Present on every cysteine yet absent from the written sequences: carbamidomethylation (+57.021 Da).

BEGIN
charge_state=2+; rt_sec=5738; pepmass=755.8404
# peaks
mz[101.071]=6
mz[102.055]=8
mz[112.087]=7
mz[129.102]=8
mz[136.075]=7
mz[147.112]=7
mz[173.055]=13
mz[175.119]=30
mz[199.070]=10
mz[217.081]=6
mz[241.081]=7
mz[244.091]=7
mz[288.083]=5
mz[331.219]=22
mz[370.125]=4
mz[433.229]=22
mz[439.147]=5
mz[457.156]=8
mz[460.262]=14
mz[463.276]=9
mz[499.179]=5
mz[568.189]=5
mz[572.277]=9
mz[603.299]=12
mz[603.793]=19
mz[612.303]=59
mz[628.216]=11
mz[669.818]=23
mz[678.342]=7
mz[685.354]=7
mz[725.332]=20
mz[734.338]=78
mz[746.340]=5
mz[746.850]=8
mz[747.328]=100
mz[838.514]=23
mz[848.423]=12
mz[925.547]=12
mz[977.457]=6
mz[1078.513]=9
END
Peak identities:
  175.12 y1 +R
  331.22 y2 +R
  460.26 y3 +E
  433.23 y6++ +YLE
  612.30 y9++ +QTE
  669.82 y10++ +D
  173.06 b1 +[Carbamyl]-E
  288.08 b2 +D
  572.28 y4-NH3
  848.42 y6-NH3
  1078.51 y8-NH3
  603.30 y9-H2O++
  603.79 y9-NH3++
  499.18 b4-H2O
  628.22 b5-H2O
  747.33 p-NH3++
  244.09 internal DQ
  101.07 imm Q
  102.06 imm E
  112.09 imm R-NH3
  136.08 imm Y
ID: [Carbamyl]-EDQTEYLEERR
Reliability: 0.99
Molecular formula: C61H95N19O26; Calculated monoisotopic mass: 1509.6696 Da; Intensity explained: 63%; Observed mass: 1509.666 Da; Order not shown by the fragments: Q3-E5, Y6-E8

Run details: The origin of the sample is Homo sapiens. Recorded for this sample: material: cell line; strain: PEO4. Proteins were subjected to digestion with trypsin. Fragmentation method: HCD.